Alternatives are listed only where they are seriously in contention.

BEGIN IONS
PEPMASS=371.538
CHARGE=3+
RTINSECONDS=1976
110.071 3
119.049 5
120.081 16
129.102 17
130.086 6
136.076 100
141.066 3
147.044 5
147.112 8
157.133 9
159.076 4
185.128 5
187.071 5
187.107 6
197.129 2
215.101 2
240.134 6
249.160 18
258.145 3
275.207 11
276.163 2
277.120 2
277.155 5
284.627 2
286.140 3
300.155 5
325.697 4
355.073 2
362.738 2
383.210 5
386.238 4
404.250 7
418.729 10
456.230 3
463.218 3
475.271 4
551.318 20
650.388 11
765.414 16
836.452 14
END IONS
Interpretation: YLADVFEKK, probability 99%
Modifications: none
Molecular formula: C53H81N11O15
Calculated mass: 1111.5914 Da
Matched intensity: 92%
Taxon: Homo sapiens
Measured neutral mass: 1111.592 Da
Order not fixed by the main ion series: none
Annotation: 120.081 -> F immonium | 129.102 -> y1-H2O+ | 130.086 -> y1-NH3+ | 136.076 -> Y immonium | 147.112 -> y1+ | 157.133 -> int. LA-CO | 159.076 -> int. AD-CO | 185.128 -> int. LA | 187.071 -> int. AD | 187.107 -> int. DV-CO | 215.101 -> int. DV | 240.134 -> int. EK-H2O | 249.160 -> a2+ | 258.145 -> int. EK | 275.207 -> y2+ | 276.163 -> y4++ | 277.120 -> int. FE | 277.155 -> b2+ | 286.140 -> int. ADV | 300.155 -> int. LAD | 325.697 -> y5++ | 383.210 -> y6++ | 386.238 -> y3-H2O+ | 404.250 -> y3+ | 418.729 -> y7++ | 463.218 -> b4+ | 475.271 -> y8++ | 551.318 -> y4+ | 650.388 -> y5+ | 765.414 -> y6+ | 836.452 -> y7+

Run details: Source species: Homo sapiens. Method used for fragmentation: HCD.